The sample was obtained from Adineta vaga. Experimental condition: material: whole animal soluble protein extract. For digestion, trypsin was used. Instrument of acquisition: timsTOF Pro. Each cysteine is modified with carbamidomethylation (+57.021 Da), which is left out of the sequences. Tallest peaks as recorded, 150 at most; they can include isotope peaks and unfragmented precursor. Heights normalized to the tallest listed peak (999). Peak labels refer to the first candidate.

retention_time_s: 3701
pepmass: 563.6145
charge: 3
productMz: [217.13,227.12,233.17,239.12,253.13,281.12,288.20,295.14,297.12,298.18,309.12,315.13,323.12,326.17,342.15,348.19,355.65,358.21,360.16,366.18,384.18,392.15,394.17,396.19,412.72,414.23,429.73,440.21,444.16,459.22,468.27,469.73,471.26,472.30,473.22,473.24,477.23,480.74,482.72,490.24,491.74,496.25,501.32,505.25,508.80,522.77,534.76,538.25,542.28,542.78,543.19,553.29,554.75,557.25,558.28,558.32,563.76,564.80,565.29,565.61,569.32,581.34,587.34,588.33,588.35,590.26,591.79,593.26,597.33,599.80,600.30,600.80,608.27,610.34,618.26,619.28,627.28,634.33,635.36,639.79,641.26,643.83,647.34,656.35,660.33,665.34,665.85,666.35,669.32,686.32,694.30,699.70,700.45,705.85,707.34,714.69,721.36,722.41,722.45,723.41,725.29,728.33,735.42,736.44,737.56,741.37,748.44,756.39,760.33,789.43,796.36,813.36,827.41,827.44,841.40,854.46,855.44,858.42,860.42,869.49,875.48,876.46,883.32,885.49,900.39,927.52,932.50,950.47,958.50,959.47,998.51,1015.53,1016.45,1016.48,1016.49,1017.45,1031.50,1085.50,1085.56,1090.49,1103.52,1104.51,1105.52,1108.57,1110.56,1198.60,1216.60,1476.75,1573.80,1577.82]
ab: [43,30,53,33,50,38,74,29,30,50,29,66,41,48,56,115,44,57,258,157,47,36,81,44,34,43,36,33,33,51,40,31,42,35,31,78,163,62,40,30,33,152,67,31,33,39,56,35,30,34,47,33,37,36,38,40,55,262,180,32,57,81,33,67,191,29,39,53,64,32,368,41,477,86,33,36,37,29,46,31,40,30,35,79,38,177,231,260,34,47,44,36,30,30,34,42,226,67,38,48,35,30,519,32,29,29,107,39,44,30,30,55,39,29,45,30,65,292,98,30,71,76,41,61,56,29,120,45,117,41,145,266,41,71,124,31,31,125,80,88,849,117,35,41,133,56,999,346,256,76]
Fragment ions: 1216.60 y12; 1103.52 y11; 608.27 y6; 1476.75 y14; 858.42 y8; 666.35 y13(2+) M+2; 360.16 b3; 1573.80 y15; 665.85 y13(2+) M+1; 721.36 y7; 665.34 y13(2+); 477.23 y5; 1085.50 y11-H2O; 1104.51 y11 M+1; 348.19 y4; 656.35 y13-H2O(2+); 473.24 b4; 1016.48 y10; 358.21 PFL internal; 342.15 b3-H2O; 1198.60 y12-H2O; 459.22 y5-H2O; 950.47 b9-H2O; 841.40 y8-NH3; 959.47 y9; 1105.52 y11 M+2; 239.12 y5(2+); 599.80 y12-H2O(2+); 590.26 y6-H2O
Matches:
#1 DPFLLSGTHIMEGSGK | 0.99
Molecular formula: C74H117N19O24S; Backbone bonds with an ion: 12 of 15; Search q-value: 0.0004; Order taken from the database: G13-K16